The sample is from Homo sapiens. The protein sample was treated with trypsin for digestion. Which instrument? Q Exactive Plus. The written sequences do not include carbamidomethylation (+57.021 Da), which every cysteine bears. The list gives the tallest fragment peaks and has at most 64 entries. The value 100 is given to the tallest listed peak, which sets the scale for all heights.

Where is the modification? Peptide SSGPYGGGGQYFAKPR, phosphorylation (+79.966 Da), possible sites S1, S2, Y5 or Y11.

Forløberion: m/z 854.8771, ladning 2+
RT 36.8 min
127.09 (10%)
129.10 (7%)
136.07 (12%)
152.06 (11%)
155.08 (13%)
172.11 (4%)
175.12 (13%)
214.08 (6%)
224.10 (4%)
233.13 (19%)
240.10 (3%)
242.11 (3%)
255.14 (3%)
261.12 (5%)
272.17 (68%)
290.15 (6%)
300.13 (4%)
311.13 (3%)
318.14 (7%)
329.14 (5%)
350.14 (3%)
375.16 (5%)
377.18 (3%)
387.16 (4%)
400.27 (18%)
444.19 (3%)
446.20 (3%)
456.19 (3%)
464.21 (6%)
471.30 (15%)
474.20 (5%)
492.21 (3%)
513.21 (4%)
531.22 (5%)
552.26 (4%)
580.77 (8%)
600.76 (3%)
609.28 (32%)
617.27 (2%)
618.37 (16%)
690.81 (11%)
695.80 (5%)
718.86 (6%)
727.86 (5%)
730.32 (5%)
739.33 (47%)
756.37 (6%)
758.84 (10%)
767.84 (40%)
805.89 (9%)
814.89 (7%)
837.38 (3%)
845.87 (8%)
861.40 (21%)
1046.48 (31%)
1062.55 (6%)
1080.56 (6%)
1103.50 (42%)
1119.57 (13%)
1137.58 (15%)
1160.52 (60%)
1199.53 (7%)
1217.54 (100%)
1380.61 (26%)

With the modification on Y11 there is a fit to y9 at 1103.50, y10 at 1160.52 and y11 at 1217.54; with it on Y5 there is not. Compatible with y13++ at 739.33, y10 at 1160.52 and y11 at 1217.54: Y11. Not compatible: S2. Y11 accounts for y13++ at 739.33, y10 at 1160.52 and y11 at 1217.54, which S1 cannot do. The modification is on Y11: SSGPYGGGGQY[+79.9663]FAKPR.

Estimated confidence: high, 99%
Marked peaks:
175.12  y1
272.17  y2
400.27  y3
471.30  y4
618.37  y5
861.40  y6
1046.48  y8
1103.50  y9
552.26  y9++
1160.52  y10
580.77  y10++
1217.54  y11
609.28  y11++
1380.61  y12
690.81  y12++
739.33  y13++
767.84  y14++
329.14  b4
492.21  b5
255.14  y2-NH3
600.76  y11-NH3++
214.08  b3-H2O
311.13  b4-H2O
474.20  b5-H2O
531.22  b6-H2O
464.21  a5
805.89  precursor-H3PO4++
845.87  precursor-H2O++
127.09  internal GP-CO
155.08  internal GP
224.10  internal SGP-H2O
233.13  internal PY-CO
242.11  internal SGP
261.12  internal PY
318.14  internal GPY
375.16  internal GPYG